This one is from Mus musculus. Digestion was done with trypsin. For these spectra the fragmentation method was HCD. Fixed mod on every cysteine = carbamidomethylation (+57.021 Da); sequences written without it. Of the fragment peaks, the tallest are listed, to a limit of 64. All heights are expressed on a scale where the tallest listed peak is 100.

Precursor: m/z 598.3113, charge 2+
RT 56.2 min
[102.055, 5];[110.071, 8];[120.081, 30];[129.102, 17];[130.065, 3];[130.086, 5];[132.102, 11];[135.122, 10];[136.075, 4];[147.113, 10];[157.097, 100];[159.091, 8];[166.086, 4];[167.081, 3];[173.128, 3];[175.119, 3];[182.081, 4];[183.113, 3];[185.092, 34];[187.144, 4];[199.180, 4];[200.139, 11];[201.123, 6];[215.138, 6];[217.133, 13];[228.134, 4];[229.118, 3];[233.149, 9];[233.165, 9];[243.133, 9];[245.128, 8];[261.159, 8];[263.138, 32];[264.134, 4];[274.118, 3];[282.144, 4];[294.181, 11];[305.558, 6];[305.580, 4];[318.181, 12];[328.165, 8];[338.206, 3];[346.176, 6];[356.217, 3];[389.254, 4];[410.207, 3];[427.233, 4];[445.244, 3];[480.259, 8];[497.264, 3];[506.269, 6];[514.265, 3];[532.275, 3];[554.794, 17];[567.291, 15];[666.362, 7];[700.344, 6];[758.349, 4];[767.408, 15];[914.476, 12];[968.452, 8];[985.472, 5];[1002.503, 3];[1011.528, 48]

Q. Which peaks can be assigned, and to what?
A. {"imm(F)": 120.081, "y1-H2O": 129.102, "y1-NH3": 130.086, "y1": 147.113, "a2": 157.097, "imm(W)": 159.091, "b2-H2O": 167.081, "internal TV-CO": 173.128, "internal TV-H2O": 183.113, "b2": 185.092, "internal TV": 201.123, "internal PF-CO": 217.133, "internal PF": 245.128, "b3-H2O": 264.134, "internal SW": 274.118, "b3": 282.144, "y2": 294.181, "internal PFT-H2O": 328.165, "internal PFT": 346.176, "internal PFTV": 445.244, "y3": 480.259, "y8-H2O^2": 497.264, "y8^2": 506.269, "internal PFTVS": 532.275, "y9^2": 554.794, "y4": 567.291, "y5": 666.362, "y6": 767.408, "y7": 914.476, "y8": 1011.528}

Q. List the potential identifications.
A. SPPFTVSWFK 99%